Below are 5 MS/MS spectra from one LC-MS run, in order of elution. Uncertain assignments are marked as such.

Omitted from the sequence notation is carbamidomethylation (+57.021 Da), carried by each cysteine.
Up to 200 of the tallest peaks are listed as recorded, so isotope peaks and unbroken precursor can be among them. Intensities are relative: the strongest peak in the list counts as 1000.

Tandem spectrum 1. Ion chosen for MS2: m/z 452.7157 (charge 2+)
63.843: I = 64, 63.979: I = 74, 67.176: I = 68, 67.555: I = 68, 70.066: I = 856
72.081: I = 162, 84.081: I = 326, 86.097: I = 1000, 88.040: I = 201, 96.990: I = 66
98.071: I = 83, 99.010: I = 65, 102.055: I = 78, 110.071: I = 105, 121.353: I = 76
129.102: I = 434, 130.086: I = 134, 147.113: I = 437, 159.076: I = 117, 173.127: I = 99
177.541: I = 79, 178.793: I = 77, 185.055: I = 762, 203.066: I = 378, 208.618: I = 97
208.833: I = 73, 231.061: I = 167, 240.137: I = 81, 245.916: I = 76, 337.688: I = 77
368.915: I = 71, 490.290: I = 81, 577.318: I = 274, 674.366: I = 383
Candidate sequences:
#1 DDPSTIEK (75%)
#2 anything else (25%)
Annotation: 70.07 -> imm P | 84.08 -> imm K-NH3 | 86.10 -> imm L/I | 88.04 -> a1 | 102.06 -> imm E | 129.10 -> y1-H2O | 130.09 -> y1-NH3 | 147.11 -> y1 | 203.07 -> a2 | 231.06 -> b2 | 337.69 -> y6(2+) | 490.29 -> y4 | 577.32 -> y5 | 674.37 -> y6

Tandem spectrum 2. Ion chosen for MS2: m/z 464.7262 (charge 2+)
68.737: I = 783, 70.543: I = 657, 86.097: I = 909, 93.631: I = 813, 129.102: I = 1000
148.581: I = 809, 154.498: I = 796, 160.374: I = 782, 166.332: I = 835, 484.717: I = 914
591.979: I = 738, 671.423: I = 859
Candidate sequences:
#1 KVM(ox)EDYK (25%)
#2 anything else (75%)
Annotation: 129.10 -> y1-H2O

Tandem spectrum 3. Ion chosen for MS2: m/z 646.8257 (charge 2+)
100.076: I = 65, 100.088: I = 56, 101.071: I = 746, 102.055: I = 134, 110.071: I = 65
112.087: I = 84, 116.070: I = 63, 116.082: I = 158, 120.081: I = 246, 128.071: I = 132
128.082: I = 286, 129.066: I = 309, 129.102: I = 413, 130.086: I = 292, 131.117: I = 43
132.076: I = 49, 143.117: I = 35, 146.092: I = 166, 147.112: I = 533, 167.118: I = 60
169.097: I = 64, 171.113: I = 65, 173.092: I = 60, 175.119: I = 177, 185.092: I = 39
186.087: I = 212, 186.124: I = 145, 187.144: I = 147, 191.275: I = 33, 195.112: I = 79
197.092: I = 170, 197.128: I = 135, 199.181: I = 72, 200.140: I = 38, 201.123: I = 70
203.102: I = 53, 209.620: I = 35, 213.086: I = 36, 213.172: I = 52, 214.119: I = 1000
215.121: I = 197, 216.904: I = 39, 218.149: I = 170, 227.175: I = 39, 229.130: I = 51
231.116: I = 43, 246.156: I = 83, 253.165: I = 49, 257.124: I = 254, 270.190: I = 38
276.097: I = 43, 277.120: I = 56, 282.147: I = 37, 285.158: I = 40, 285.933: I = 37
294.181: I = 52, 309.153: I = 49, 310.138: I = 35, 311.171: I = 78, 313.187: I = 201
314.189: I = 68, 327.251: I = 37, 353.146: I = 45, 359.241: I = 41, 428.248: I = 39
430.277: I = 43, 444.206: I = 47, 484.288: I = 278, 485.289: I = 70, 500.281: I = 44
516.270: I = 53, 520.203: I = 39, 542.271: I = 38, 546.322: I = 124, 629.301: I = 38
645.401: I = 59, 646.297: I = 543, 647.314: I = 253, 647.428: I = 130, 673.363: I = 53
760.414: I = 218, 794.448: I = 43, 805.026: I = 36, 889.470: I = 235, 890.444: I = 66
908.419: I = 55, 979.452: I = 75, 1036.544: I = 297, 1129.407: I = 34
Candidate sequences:
#1 AGQFEDVTQVAK (90%)
Annotation: 101.07 -> a2 | 102.06 -> imm E | 120.08 -> imm F | 129.07 -> b2 | 129.10 -> y1-H2O | 130.09 -> y1-NH3 | 147.11 -> y1 | 200.14 -> y2-H2O | 201.12 -> y2-NH3 | 218.15 -> y2 | 229.13 -> a3 | 257.12 -> b3 | 428.25 -> y4-NH3 | 444.21 -> int. DVTQ | 520.20 -> int. QFED | 546.32 -> y5 | 760.41 -> y7 | 889.47 -> y8 | 1036.54 -> y9

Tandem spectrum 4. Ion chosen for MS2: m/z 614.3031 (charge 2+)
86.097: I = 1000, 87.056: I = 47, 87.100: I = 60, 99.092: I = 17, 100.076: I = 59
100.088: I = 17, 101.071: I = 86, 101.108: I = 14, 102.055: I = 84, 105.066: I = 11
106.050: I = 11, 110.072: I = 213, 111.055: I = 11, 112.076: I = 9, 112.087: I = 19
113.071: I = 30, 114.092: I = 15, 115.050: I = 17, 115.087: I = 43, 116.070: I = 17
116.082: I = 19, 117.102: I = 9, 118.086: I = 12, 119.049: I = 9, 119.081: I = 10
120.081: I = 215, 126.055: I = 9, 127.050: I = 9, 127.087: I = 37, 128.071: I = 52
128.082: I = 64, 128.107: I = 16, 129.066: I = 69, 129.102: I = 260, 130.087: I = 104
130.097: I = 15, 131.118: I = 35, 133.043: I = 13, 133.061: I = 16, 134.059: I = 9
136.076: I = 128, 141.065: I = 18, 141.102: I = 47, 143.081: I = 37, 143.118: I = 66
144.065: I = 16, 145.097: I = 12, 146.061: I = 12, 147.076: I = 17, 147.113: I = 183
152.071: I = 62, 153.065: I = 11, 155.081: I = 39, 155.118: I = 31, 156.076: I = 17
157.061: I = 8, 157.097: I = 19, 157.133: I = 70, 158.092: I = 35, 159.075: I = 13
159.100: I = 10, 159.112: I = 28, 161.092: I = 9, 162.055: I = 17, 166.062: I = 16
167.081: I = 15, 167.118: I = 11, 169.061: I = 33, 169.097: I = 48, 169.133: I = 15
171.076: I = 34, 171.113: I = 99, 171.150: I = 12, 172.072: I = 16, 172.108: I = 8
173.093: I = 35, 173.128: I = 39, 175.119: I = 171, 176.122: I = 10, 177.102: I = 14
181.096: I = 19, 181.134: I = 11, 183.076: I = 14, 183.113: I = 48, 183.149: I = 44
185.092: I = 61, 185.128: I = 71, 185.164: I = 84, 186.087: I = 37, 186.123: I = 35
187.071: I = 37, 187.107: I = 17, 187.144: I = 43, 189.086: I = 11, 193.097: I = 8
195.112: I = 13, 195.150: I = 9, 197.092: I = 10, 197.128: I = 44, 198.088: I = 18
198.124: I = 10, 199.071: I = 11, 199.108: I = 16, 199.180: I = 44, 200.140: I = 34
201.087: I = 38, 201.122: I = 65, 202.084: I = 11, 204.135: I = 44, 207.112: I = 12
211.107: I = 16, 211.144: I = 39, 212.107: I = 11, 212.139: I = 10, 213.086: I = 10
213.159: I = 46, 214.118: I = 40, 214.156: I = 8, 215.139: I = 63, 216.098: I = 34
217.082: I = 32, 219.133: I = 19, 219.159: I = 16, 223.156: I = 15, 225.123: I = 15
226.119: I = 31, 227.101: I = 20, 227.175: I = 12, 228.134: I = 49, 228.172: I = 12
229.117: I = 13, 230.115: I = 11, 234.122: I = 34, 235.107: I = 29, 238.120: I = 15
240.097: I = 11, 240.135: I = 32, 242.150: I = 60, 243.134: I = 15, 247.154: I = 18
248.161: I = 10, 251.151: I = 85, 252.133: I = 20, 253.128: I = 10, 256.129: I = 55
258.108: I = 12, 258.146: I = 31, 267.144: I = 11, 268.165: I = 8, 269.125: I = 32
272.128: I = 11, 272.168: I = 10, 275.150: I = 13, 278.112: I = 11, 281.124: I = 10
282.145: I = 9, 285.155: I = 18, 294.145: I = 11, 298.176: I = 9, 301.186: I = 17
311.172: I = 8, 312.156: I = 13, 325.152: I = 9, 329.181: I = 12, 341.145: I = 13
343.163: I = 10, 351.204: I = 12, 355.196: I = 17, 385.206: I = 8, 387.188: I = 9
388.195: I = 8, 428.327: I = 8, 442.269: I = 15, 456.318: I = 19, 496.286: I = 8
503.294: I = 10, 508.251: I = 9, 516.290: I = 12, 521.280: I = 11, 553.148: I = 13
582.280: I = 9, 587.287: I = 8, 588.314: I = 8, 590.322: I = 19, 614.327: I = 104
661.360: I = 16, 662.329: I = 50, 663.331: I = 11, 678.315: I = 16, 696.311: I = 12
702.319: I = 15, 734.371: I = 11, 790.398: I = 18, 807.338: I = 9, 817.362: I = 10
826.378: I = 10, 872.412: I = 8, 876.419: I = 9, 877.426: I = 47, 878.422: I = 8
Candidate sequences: no peptide assigned

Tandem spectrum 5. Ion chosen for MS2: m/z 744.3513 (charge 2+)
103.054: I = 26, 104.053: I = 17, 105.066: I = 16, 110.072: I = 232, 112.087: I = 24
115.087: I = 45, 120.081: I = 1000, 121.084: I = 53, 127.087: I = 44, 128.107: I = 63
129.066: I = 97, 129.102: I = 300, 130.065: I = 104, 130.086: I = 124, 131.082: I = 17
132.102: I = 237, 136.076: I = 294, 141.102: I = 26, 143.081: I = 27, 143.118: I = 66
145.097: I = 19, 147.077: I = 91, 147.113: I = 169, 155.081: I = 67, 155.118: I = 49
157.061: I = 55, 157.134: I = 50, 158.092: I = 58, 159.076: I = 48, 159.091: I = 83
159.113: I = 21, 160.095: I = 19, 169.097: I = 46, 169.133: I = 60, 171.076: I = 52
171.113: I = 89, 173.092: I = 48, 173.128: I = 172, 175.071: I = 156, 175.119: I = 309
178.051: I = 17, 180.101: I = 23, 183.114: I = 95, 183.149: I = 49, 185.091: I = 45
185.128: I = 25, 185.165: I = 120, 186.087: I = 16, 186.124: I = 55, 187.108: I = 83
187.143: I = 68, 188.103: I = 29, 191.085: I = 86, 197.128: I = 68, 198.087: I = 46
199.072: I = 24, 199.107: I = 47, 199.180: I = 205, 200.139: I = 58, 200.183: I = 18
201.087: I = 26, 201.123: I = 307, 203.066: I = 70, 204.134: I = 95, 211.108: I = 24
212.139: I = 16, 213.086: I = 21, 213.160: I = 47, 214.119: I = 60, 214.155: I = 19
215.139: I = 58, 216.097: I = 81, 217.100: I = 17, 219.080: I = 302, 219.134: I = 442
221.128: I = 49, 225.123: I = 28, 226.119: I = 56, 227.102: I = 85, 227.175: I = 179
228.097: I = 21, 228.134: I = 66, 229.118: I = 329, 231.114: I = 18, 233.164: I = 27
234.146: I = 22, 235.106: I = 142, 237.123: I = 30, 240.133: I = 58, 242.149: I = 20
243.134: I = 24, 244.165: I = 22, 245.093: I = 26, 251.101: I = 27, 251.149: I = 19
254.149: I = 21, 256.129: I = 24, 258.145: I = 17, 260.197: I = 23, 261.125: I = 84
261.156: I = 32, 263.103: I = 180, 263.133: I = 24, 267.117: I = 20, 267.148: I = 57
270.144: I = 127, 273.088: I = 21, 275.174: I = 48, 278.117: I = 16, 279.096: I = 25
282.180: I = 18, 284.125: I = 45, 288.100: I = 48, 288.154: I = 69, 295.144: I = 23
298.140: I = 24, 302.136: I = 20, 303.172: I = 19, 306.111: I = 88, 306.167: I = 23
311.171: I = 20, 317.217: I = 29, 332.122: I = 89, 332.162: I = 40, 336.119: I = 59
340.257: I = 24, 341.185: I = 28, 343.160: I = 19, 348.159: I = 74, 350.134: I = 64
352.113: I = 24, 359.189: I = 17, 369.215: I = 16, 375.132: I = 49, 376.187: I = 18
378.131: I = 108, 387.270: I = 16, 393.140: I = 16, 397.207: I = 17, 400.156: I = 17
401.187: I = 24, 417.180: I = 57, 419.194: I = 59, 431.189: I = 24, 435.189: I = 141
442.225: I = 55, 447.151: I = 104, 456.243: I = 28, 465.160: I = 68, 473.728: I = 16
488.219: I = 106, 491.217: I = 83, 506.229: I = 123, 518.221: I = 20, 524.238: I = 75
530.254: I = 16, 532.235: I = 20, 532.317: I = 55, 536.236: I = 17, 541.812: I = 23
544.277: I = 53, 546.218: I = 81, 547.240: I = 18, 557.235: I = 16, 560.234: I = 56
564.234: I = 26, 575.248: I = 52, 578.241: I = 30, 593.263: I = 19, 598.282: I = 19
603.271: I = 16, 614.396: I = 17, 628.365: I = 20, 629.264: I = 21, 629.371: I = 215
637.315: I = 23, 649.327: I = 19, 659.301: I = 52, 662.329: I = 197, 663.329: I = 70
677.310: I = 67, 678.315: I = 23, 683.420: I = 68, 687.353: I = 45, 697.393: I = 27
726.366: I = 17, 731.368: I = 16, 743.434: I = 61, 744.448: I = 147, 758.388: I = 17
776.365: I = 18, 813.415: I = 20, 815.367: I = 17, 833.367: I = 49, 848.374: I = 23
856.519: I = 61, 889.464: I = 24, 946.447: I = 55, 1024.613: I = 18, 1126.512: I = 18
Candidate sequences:
#1 IDFDSVSSIM(ox)ASSL (90%)
Annotation: 104.05 -> imm M | 120.08 -> imm F | 121.08 -> imm F iso1 | 132.10 -> y1 | 201.12 -> a2 | 211.11 -> b2-H2O | 219.13 -> y2 | 229.12 -> b2 | 284.13 -> int. DSV-H2O | 288.10 -> int. M(ox)AS-H2O | 288.15 -> y3-H2O | 302.14 -> int. DSV | 306.11 -> int. M(ox)AS | 306.17 -> y3 | 332.12 -> int. FDS-H2O | 332.16 -> int. IM(ox)A | 348.16 -> int. SIM(ox) | 350.13 -> int. FDS | 359.19 -> y4-H2O | 376.19 -> b3 | 378.13 -> int. DFD | 419.19 -> int. SIM(ox)A | 435.19 -> int. SSIM(ox) | 465.16 -> int. DFDS | 491.22 -> b4 | 506.23 -> y5-H2O | 524.24 -> y5 | 560.23 -> b5-H2O | 578.24 -> b5 | 659.30 -> b6-H2O | 677.31 -> b6 | 678.32 -> b6 iso1 | 833.37 -> b8-H2O | 946.45 -> b9-H2O

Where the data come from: The specimen is from Taeniopygia guttata. Sample conditions: run type: fraction series; extract: RIPA buffer protein extract, SDS-PAGE in-gel tryptic digest. Peptides were produced with trypsin as the protease. Instrument = Q Exactive; fragmentation = HCD.